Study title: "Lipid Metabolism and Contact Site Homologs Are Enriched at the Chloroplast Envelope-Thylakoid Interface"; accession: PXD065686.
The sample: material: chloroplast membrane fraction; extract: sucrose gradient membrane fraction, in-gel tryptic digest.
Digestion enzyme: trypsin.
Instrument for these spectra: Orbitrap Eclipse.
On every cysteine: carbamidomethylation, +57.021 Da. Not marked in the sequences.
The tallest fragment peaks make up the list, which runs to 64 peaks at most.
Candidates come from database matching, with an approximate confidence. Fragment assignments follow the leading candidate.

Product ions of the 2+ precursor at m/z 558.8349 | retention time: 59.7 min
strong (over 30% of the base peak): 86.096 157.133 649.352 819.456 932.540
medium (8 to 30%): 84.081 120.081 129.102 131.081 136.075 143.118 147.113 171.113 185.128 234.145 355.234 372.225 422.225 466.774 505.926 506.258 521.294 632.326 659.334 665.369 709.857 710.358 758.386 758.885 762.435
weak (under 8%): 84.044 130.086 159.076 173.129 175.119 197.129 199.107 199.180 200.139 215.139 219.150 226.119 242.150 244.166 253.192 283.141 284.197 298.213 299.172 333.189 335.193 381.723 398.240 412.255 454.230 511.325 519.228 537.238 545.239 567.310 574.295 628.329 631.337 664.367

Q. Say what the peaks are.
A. y1 at 147.113, y2 at 234.145, y3 at 335.193, y4 at 422.225, y5 at 521.294, y6 at 649.352, y7 at 762.435, y7++ at 381.723, y8 at 819.456, y9 at 932.540, y9++ at 466.774, b2 at 185.128, b3 at 298.213, b4 at 355.234, y1-H2O at 129.102, y1-NH3 at 130.086, y6-H2O at 631.337, y6-NH3 at 632.326, a2 at 157.133, internal LG-CO at 143.118, internal LG at 171.113, internal IQ at 242.150, internal ILG at 284.197, internal GIQ at 299.172, internal GIQV at 398.240, internal LGIQ at 412.255, immonium Q-NH3 at 84.044, immonium K-NH3 at 84.081, immonium L/I at 86.096

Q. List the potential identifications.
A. AILGIQVSTSK
Estimated probability: 99%

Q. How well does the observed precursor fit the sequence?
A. Since the calculated m/z is 558.8348, the error works out to +0.2 ppm.

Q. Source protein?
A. DNA-directed RNA polymerase subunit beta (rpoB, D5MAK7, Pisum sativum), residues 761 to 771 (shared; other genes: 2).

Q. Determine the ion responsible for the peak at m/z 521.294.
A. m/z 521.294 is assigned as y5, that is, the last 5 residues (VSTSK), charge 1+.

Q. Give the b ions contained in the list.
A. b2, b3 and b4.